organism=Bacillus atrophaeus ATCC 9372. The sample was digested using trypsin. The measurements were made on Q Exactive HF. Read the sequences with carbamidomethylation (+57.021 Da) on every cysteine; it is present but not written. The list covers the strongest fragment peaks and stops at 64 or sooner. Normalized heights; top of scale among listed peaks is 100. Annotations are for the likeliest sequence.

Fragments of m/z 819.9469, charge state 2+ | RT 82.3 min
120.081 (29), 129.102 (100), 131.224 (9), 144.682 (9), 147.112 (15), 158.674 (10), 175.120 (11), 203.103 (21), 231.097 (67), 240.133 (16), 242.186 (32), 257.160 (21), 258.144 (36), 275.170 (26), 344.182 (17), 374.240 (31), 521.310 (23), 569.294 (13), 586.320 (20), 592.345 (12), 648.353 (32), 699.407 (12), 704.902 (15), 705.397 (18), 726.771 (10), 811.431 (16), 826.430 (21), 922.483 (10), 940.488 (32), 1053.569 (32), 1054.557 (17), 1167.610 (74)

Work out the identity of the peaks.
147.112 is y1, 275.170 is y2, 374.240 is y3, 521.310 is y4, 592.345 is y5, 940.488 is y8, 1053.569 is y9, 1167.610 is y10, 648.353 is y11^2, 704.902 is y12^2, 231.097 is b2, 344.182 is b3, 586.320 is b5, 699.407 is b6, 129.102 is y1-H2O, 257.160 is y2-H2O, 258.144 is y2-NH3, 922.483 is y8-H2O, 569.294 is b5-NH3, 203.103 is a2, 811.431 is parent-NH3^2, 242.186 is LK internal, 120.081 is Imm-F

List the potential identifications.
TELKNLNSFAFVQK
Confidence: secure, 99%
Could also be: n/a

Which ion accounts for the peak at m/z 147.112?
m/z: 147.112 | Ion: y1 | Description: the last residue (K), charge 1+